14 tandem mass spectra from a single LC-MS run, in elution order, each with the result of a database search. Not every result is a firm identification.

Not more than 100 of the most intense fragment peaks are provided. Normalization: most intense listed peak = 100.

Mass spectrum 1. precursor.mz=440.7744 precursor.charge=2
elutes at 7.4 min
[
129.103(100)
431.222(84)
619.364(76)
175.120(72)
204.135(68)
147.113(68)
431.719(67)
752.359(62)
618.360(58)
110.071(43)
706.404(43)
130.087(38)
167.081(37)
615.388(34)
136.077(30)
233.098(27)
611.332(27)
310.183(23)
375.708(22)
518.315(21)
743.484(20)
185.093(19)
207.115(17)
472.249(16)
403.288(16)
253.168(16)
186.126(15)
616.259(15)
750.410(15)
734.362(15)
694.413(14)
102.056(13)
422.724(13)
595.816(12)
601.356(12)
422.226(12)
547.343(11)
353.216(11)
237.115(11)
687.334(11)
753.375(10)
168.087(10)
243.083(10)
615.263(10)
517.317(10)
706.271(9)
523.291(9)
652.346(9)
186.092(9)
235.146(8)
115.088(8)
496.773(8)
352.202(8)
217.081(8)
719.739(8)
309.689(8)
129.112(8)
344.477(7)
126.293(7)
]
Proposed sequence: unknown

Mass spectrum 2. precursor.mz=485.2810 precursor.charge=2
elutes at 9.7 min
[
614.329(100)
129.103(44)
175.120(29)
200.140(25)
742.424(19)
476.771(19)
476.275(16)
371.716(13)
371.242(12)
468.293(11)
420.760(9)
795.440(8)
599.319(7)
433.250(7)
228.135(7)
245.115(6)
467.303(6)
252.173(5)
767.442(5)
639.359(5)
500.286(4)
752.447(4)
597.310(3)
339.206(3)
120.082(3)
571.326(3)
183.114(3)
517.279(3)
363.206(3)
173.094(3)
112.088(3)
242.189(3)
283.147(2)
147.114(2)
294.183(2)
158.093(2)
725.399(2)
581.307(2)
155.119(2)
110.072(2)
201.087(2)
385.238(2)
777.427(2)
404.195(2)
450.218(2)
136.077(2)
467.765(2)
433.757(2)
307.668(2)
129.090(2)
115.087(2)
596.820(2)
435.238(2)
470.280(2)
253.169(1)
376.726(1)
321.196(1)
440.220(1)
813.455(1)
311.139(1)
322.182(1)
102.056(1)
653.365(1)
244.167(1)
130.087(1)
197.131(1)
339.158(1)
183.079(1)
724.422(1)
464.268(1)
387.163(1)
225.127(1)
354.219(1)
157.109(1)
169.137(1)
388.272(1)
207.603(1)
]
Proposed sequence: NLKPLNDR
Assignment confidence: 80%
Peak identities: 112.088 (imm. R-NH3), 157.109 (y(1)-H2O), 158.093 (y(1)-NH3), 175.120 (y(1)), 200.140 (a(2)), 228.135 (b(2)), 242.189 (int. LK), 307.668 (y(5)^2), 339.206 (b(3)-NH3), 363.206 (y(6)-NH3^2), 371.716 (y(6)^2), 387.163 (y(3)-NH3), 404.195 (y(3)), 476.275 (prec-H2O^2), 476.771 (prec-NH3^2), 517.279 (y(4)), 614.329 (y(5)), 725.399 (y(6)-NH3), 742.424 (y(6)), 767.442 (a(7)), 777.427 (b(7)-H2O), 795.440 (b(7))

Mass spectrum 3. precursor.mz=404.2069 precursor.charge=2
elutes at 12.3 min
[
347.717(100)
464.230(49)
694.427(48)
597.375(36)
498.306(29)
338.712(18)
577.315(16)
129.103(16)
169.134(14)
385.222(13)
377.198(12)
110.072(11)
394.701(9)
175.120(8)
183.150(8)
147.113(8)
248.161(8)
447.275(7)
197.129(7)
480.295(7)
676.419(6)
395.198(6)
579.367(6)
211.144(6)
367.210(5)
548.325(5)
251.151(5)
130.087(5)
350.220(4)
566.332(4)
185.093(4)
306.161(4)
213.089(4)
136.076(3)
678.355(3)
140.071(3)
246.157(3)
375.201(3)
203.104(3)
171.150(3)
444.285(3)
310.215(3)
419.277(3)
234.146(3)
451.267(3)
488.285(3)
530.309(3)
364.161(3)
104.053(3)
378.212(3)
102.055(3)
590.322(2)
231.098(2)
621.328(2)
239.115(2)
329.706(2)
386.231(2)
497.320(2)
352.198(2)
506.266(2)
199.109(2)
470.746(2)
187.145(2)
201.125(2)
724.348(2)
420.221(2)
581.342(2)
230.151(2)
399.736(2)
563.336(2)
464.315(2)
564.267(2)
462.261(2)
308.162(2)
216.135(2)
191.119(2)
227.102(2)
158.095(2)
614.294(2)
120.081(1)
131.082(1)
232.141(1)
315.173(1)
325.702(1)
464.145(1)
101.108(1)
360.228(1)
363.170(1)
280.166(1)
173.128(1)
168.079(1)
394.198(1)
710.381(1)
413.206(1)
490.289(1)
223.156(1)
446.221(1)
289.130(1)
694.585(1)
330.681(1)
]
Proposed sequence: ETISAMR
Assignment confidence: 95%
Elemental formula: C32H58N10O12S
Matched intensity: 19%
Bond coverage: 5 of 6
Source protein: Elongation factor 4 (lepA, Q72E76)
Peak identities: 102.055 (a(1)), 104.053 (imm. M), 158.095 (y(1)-NH3), 175.120 (y(1)), 203.104 (a(2)), 213.089 (b(2)-H2O), 231.098 (b(2)), 289.130 (y(2)-NH3), 306.161 (y(2)), 330.681 (y(6)-H2O^2), 377.198 (y(3)), 395.198 (prec-H2O^2), 413.206 (b(4)-H2O), 446.221 (y(4)-H2O), 464.230 (y(4)), 577.315 (y(5))
Probable co-eluting peptide: LPVLHTK, 2+, precursor 404.26. Ions: 147.113 (y(1)), 211.144 (b(2)), 248.161 (y(2)), 310.215 (b(3)), 385.222 (y(3)), 498.306 (y(4)), 597.375 (y(5)), 694.427 (y(6))

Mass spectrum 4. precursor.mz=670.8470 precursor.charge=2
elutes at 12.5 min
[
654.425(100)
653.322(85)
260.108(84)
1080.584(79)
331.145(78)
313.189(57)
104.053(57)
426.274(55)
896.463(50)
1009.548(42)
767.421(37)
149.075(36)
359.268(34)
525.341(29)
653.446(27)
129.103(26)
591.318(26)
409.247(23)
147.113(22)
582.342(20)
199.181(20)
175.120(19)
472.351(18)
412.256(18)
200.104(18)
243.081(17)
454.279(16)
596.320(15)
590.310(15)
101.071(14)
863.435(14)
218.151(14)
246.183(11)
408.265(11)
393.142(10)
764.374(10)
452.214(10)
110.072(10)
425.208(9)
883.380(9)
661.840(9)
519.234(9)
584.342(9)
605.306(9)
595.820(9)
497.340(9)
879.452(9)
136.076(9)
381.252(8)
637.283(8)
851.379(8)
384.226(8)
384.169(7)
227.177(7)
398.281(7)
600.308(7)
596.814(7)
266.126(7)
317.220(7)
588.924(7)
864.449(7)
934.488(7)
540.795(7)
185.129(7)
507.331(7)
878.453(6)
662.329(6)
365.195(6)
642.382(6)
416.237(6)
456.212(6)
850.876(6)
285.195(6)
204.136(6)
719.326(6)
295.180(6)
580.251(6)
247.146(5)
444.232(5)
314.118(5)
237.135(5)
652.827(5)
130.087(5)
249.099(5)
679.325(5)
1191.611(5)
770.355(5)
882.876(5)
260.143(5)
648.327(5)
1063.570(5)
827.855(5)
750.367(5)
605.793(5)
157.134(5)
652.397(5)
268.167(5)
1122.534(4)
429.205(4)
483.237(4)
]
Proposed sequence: MQALENAGAHVAK selected as M+1
Assignment confidence: 90%
Elemental formula: C56H94N18O18S
Matched intensity: 46%
Bond coverage: 9 of 12
Peak identities: 101.071 (imm. Q), 104.053 (imm. M), 110.072 (imm. H), 129.103 (y(1)-H2O), 130.087 (y(1)-NH3), 147.113 (y(1)), 200.104 (int. AGA), 218.151 (y(2)), 243.081 (b(2)-NH3), 260.108 (b(2)), 266.126 (int. GAH), 313.189 (int. QAL), 314.118 (b(3)-NH3), 317.220 (y(3)), 331.145 (b(3)), 365.195 (int. GAHV), 416.237 (a(4)), 444.232 (b(4)), 454.279 (y(4)), 540.795 (y(11)^2), 582.342 (y(6)), 595.820 (y(12)-H2O^2), 596.320 (y(12)-H2O^2 M+1), 661.840 (prec-NH3^2), 767.421 (y(8)), 878.453 (y(9)-H2O), 879.452 (y(9)-H2O M+1), 896.463 (y(9)), 1009.548 (y(10)), 1080.584 (y(11)), 1122.534 (b(11)), 1191.611 (y(12)-NH3)

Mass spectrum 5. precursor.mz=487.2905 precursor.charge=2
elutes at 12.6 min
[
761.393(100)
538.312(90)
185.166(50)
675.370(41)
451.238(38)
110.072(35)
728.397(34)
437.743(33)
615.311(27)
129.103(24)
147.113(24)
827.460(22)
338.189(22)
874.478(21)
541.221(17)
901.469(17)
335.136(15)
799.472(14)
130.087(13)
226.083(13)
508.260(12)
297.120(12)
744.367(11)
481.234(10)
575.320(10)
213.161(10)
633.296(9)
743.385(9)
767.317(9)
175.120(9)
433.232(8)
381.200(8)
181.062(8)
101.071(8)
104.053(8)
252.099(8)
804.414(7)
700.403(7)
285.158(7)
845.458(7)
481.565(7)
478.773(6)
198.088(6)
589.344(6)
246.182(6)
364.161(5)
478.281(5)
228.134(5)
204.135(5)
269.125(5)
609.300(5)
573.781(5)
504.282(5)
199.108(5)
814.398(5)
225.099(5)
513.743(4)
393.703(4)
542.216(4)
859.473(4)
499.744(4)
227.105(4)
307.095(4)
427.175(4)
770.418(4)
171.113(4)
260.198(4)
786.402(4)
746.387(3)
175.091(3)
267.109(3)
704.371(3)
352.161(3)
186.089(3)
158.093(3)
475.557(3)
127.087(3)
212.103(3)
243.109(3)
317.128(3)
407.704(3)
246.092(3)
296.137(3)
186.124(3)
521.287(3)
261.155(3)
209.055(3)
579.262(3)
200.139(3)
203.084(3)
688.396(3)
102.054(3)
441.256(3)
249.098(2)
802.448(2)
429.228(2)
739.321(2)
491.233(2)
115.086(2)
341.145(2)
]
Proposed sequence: RLSEELVK
Assignment confidence: 50%
Peak identities: 102.054 (imm. E), 129.103 (y(1)-H2O), 130.087 (y(1)-NH3), 147.113 (y(1)), 246.182 (y(2)), 478.281 (prec-H2O^2), 478.773 (prec-NH3^2), 615.311 (b(5)), 700.403 (a(6)), 728.397 (b(6)), 799.472 (a(7)), 827.460 (b(7))

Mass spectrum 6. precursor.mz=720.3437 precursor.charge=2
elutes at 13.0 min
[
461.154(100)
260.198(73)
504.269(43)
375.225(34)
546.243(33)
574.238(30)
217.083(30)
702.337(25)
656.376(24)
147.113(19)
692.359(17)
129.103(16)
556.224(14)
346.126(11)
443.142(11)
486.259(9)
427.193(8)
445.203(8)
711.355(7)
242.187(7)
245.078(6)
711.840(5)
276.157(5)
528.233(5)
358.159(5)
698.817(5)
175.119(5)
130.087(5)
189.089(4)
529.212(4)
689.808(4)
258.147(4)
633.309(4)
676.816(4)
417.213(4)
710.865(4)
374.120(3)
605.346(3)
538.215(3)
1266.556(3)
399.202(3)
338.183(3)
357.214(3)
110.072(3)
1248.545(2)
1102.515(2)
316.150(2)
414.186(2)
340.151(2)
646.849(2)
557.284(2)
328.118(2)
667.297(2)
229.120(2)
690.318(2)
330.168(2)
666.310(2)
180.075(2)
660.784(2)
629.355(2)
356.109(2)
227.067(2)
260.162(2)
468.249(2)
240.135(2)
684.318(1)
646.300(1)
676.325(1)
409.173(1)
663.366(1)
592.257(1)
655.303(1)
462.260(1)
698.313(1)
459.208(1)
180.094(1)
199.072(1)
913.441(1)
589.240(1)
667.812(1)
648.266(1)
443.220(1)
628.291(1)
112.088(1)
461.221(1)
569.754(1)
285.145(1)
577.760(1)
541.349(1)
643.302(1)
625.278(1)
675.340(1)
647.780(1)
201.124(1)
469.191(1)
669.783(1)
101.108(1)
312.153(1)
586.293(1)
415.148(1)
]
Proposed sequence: no peptide assigned

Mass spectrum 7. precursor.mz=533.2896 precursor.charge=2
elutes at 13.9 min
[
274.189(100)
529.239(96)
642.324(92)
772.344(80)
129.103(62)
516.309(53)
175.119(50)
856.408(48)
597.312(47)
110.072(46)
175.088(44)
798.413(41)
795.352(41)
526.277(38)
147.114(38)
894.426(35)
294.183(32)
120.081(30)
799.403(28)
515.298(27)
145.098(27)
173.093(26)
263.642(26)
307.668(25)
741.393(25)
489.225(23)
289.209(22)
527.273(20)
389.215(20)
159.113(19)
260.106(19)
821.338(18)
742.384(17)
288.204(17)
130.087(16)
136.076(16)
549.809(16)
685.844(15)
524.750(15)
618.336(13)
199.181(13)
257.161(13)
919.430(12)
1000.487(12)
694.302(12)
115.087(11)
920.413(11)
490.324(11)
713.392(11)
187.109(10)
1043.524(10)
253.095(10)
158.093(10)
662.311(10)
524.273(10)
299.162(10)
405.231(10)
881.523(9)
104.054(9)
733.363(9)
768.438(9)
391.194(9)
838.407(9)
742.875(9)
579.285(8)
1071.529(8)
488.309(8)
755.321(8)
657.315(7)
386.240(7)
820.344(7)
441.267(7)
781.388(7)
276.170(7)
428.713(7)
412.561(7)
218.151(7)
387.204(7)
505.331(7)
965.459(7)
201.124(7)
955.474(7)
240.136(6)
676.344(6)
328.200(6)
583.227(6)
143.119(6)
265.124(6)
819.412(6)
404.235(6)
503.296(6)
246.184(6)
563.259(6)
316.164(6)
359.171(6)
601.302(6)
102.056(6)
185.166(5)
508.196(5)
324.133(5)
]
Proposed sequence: unassigned

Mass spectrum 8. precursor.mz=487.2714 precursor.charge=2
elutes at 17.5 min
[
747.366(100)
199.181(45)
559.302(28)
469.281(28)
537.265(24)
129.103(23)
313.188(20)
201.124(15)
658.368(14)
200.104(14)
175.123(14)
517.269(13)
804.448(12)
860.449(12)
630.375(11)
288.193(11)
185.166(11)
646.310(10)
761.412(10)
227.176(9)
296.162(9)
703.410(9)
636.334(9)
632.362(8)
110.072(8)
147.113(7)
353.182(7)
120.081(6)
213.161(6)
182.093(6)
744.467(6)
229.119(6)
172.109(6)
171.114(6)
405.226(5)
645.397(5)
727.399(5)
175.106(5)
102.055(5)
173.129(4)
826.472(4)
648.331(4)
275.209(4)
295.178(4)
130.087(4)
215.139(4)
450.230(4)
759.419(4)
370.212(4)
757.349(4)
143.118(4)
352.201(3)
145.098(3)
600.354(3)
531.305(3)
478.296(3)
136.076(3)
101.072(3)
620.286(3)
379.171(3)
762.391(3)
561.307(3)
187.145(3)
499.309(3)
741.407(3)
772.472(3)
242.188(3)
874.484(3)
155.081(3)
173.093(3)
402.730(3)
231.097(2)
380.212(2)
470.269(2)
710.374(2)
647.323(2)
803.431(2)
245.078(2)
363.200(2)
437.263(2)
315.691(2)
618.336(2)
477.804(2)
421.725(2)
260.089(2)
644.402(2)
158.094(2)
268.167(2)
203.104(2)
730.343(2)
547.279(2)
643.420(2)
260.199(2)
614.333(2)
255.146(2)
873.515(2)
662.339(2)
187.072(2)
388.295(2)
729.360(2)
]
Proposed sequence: LITENLDR
Assignment confidence: 70%
Peak identities: 102.055 (imm. E), 158.094 (y(1)-NH3), 199.181 (a(2)), 227.176 (b(2)), 421.725 (y(7)-H2O^2), 517.269 (y(4)), 646.310 (y(5)), 729.360 (y(6)-H2O), 730.343 (y(6)-NH3), 747.366 (y(6)), 860.449 (y(7))
Probable co-eluting peptide: TRFPGVTADELKK, 3+, precursor 487.94. Ions: 147.113 (y(1)), 275.209 (y(2)), 388.295 (y(3)), 405.226 (b(3)), 559.302 (b(5)), 632.362 (y(5)), 658.368 (b(6)), 759.419 (b(7)), 804.448 (y(7))

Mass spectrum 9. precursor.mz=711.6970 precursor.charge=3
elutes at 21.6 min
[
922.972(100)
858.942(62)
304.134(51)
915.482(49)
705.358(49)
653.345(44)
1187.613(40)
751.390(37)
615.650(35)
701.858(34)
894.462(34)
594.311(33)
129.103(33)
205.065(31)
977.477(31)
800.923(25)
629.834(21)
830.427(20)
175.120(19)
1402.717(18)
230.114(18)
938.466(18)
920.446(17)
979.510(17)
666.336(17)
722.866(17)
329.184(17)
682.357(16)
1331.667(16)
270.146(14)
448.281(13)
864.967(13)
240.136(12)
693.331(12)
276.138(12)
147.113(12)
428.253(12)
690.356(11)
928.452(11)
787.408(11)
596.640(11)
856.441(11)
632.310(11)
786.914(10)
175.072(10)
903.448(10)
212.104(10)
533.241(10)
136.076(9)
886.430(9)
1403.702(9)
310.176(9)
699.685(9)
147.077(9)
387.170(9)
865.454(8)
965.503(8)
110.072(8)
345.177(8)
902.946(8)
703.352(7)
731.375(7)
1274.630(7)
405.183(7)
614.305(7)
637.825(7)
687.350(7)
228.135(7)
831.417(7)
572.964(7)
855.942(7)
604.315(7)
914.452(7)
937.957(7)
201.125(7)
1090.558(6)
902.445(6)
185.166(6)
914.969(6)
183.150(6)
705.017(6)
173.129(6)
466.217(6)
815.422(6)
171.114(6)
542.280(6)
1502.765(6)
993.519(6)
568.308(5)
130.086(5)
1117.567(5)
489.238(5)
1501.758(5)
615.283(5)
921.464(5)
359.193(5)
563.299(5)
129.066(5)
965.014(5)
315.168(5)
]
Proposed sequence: SSLGAGSKADELIGESAPMRR selected as M+1
Assignment confidence: 90%
Elemental formula: C87H150N28O32S
Matched intensity: 37%
Bond coverage: 13 of 20
Peak identities: 147.077 (a(2)), 175.072 (b(2)), 175.120 (y(1)), 270.146 (b(3)-H2O), 315.168 (int. KAD), 329.184 (int. SLGA), 345.177 (b(4)), 359.193 (y(6)^2), 387.170 (int. SAPM), 615.650 (y(18)^3), 629.834 (y(11)^2), 653.345 (y(19)^3), 682.357 (y(20)^3), 687.350 (y(12)^2), 705.358 (prec-H2O^3), 722.866 (y(13)^2), 786.914 (y(14)^2), 830.427 (y(15)^2), 858.942 (y(16)^2), 886.430 (y(8)-NH3), 894.462 (y(17)^2), 903.448 (y(8)), 914.452 (y(18)-NH3^2), 922.972 (y(18)^2), 979.510 (y(19)^2)

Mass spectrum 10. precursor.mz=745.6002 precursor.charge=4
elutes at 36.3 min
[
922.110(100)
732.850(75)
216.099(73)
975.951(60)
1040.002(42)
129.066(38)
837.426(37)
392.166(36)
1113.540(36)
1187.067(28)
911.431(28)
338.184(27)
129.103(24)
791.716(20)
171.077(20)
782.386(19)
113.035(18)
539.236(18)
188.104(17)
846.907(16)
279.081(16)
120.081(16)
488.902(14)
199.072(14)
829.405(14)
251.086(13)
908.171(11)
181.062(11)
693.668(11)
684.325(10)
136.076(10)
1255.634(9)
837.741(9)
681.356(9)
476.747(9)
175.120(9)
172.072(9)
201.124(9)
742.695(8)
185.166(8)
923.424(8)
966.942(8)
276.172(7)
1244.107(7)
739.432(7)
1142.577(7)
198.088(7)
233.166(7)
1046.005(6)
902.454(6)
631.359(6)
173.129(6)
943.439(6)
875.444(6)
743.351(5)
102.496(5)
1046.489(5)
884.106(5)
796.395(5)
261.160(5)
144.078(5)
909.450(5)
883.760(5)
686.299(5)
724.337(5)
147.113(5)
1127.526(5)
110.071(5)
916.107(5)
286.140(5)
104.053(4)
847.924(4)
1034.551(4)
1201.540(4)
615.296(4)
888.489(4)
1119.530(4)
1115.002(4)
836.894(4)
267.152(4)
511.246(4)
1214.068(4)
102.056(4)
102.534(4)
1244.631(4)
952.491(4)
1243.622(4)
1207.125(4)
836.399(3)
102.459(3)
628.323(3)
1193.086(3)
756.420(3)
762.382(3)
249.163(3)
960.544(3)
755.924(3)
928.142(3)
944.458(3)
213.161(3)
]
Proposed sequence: no confident match

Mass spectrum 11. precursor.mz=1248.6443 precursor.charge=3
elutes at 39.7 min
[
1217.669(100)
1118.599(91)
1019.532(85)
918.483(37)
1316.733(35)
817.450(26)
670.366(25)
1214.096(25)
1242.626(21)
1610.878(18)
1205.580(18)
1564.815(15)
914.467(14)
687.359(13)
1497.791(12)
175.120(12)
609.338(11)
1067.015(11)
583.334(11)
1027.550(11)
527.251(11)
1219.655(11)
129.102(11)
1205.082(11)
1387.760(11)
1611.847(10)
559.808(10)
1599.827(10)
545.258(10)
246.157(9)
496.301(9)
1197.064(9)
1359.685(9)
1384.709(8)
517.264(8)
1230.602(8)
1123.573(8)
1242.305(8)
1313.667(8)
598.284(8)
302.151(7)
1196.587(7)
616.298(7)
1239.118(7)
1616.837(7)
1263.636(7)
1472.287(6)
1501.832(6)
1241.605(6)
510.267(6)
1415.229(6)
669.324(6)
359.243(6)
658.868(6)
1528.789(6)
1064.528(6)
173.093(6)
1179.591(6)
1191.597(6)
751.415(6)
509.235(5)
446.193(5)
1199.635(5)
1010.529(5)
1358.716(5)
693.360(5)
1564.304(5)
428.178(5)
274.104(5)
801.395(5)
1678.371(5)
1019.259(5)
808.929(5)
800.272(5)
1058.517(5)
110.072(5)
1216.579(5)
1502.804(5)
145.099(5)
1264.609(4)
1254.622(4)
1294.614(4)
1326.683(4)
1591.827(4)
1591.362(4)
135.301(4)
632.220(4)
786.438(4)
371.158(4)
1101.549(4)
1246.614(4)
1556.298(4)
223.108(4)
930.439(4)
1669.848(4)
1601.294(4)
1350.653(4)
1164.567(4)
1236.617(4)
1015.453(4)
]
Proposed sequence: unassigned

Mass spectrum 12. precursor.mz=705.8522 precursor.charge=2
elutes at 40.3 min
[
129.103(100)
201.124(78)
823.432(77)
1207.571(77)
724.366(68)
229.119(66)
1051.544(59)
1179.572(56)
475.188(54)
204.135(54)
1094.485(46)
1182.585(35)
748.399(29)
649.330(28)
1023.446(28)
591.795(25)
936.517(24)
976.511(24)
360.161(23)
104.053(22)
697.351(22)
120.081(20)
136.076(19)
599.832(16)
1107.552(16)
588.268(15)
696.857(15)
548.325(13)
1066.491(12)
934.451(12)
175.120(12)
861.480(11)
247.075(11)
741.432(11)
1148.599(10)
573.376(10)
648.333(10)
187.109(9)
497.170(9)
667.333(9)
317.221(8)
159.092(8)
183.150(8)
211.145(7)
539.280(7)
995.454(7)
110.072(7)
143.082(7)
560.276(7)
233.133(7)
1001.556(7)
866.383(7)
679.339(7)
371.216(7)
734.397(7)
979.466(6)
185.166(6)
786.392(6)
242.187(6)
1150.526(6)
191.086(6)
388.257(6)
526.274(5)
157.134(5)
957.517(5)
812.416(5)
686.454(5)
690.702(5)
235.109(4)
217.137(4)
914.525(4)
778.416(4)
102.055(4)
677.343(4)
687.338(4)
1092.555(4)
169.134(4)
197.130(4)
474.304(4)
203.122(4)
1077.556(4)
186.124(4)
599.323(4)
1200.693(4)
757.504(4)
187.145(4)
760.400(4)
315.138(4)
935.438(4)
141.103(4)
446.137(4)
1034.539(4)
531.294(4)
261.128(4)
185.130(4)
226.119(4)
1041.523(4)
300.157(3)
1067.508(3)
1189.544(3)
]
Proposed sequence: no confident match

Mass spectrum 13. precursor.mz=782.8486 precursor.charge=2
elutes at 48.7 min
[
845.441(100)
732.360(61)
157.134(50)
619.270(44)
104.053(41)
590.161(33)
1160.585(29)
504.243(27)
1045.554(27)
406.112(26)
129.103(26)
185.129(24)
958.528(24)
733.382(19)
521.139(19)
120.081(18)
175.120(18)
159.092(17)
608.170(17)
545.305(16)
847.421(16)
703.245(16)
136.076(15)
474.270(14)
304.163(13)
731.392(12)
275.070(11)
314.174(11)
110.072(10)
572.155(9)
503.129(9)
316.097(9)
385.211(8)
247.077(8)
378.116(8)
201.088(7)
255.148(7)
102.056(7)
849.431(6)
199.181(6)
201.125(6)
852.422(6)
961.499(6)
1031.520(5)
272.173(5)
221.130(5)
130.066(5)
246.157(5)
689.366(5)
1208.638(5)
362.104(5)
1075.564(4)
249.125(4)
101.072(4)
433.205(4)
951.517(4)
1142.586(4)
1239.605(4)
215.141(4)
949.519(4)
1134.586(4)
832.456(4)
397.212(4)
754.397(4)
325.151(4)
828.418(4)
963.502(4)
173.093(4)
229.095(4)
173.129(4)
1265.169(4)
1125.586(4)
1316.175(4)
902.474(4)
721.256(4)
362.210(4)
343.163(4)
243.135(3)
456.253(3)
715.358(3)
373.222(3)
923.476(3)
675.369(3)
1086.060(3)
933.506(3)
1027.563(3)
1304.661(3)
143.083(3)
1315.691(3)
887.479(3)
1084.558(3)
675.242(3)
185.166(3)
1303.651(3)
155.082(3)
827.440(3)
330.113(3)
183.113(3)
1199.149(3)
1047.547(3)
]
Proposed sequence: unidentified
Part of the spectrum fits: AIEALTFLVDLAGKHGVSPSGTIDWATTPR, 4+, precursor 781.67. Ions: 175.120 (y(1)), 185.129 (b(2)), 272.173 (y(2)), 314.174 (b(3)), 373.222 (y(3)), 385.211 (b(4)), 474.270 (y(4)), 545.305 (y(5))

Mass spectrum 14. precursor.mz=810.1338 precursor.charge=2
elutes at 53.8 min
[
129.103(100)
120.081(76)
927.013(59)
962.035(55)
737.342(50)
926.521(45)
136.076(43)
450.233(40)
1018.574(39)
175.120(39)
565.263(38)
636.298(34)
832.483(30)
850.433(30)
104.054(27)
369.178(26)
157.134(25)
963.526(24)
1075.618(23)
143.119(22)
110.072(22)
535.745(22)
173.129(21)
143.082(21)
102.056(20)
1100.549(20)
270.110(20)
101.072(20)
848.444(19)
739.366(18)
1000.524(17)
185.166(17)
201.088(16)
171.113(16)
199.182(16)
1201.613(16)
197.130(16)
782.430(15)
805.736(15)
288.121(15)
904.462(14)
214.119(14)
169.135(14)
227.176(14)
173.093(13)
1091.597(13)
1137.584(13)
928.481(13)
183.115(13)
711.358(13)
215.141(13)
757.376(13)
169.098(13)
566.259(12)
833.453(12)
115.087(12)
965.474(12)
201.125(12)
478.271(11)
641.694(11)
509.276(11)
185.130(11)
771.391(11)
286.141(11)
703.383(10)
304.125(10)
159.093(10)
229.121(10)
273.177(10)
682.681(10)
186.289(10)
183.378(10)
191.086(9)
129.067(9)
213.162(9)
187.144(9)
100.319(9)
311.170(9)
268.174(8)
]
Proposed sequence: no peptide assigned

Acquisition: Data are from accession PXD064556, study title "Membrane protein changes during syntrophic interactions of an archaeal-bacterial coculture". Species listed for the study: Nitratidesulfovibrio vulgaris str. Hildenborough and Methanococcus maripaludis S2. Recorded for this sample: material: whole cells; medium: CCMA medium, anaerobic, 37 °C; time: stationary phase. enzyme=trypsin. Acquisition details: instrument Orbitrap Exploris 480, fragmentation HCD.